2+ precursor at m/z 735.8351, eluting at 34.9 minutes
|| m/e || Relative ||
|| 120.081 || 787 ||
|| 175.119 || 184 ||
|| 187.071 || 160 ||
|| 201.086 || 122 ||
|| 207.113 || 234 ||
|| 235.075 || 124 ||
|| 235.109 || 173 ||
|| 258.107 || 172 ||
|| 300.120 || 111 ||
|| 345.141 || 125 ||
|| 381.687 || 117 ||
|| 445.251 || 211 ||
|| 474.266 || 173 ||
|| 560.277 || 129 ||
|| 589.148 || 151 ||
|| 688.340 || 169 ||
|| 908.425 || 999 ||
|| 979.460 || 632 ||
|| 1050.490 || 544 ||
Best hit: FSGEAAGYQDNVGR
Conf.: 99%
Lower-ranked matches: n/a
Modifications: none; Theoretical neutral mass: 1469.6535 Da; Precursor mass error: +1.4 ppm; Matched intensity: 87%; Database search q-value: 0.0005; Species: Xenopus laevis; Precursor neutral mass: 1469.656 Da; Order not fixed by the main ion series: F1-S2, G3-E4, G7-Y8, N11-G13
Ions assigned: 120.08: imm(F), 175.12: y1, 187.07: internal-GE, 201.09: internal-EA, 207.11: a2, 235.11: b2, 258.11: internal-GEA, 345.14: internal-SGEA, 445.25: y4, 560.28: y5, 688.34: y6, 908.43: y8, 979.46: y9, 1050.49: y10

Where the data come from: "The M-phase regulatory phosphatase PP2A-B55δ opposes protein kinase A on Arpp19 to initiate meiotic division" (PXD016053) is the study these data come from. organism=Xenopus laevis. Digestion protease: trypsin. The spectra were recorded on Q Exactive Plus.